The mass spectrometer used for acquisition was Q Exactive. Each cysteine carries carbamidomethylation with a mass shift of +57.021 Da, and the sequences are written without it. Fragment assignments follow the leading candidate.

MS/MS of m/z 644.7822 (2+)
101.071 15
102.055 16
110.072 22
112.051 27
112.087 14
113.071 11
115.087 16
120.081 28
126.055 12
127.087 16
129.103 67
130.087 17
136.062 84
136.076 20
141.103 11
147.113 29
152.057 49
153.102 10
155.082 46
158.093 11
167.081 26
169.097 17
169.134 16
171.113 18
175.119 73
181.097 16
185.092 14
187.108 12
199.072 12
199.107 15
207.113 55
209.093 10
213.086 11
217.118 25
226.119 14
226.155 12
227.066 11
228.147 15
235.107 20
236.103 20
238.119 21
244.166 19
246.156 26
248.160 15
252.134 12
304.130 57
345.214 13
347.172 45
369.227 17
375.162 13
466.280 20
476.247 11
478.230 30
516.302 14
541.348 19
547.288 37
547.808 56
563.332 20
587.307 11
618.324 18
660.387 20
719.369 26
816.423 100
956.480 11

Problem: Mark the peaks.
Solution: y1+ +R 175.12 | y2+ +A 246.16 | y4+ +TE 476.25 | y5+ +A 547.29 | y6+ +A 618.32 | y7+ +T 719.37 | y8+ +P 816.42 | b2+ +SF 235.11 | y1-NH3+ 158.09 | y2-H2O+ 228.15 | y10-H3PO4+ 956.48 | b3-H3PO4+ 304.13 | a2+ 207.11 | imm. E 102.06 | imm. R-NH3 112.09 | imm. F 120.08

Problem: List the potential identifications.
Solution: SFS[+79.9663]APTAATEAR, 95%

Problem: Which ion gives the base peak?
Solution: The peak at m/z 816.423 is assigned to y8+, which represents the last 8 residues (PTAATEAR), charge 1+.

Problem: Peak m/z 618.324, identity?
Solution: Peak m/z 618.324 -> y6+: the last 6 residues (AATEAR), charge 1+.